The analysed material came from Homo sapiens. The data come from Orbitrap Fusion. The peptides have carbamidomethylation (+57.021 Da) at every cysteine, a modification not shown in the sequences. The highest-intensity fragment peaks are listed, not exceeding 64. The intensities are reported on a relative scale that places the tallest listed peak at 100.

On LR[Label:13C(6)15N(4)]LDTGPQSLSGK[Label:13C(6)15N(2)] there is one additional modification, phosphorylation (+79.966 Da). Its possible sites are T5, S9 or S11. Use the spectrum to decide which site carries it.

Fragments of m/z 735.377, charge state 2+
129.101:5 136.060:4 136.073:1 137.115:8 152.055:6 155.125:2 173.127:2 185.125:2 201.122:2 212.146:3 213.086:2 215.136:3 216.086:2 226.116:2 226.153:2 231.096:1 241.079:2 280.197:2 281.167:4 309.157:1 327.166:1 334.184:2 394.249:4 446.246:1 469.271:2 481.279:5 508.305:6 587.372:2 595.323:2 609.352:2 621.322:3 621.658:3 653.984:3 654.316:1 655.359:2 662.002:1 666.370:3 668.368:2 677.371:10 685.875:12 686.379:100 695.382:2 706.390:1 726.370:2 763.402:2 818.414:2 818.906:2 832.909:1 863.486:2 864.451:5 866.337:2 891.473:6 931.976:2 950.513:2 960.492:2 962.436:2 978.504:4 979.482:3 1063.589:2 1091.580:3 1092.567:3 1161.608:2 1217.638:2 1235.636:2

It sits on S11: LR[Label:13C(6)15N(4)]LDTGPQSLS[Phospho]GK[Label:13C(6)15N(2)]. The signal assigned to b9 at 978.504 and b10 at 1091.580 is compatible with S11 and not with S9. b6 at 666.370, b8 at 891.473 and b9 at 978.504 will fit S11 but will not fit T5.

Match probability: 0.98
Fragment matches:
* 686.379 = precursor-H3PO4^2
* 137.115 = y1-H2O
* 508.305 = b4
* 891.473 = b8
* 481.279 = y5-H3PO4
* 864.451 = y9-H3PO4
* 281.167 = y3-H3PO4
* 978.504 = b9
* 394.249 = y4-H3PO4
* 666.370 = b6
* 1091.580 = b10
* 212.146 = y2
* 979.482 = y10-H3PO4
* 1092.567 = y11-H3PO4
* 763.402 = y8-H3PO4
* 726.370 = precursor-H2O^2
* 155.125 = y1
* 201.122 = int SL
* 280.197 = b2
* 960.492 = b9-H2O
* 226.116 = int PQ
* 1063.589 = a10
* 1217.638 = b12-H3PO4
* 863.486 = a8
* 962.436 = y9
* 173.127 = int SL-CO
* 950.513 = a9
* 609.352 = b5
* 706.390 = y7-H3PO4
* 446.246 = b8^2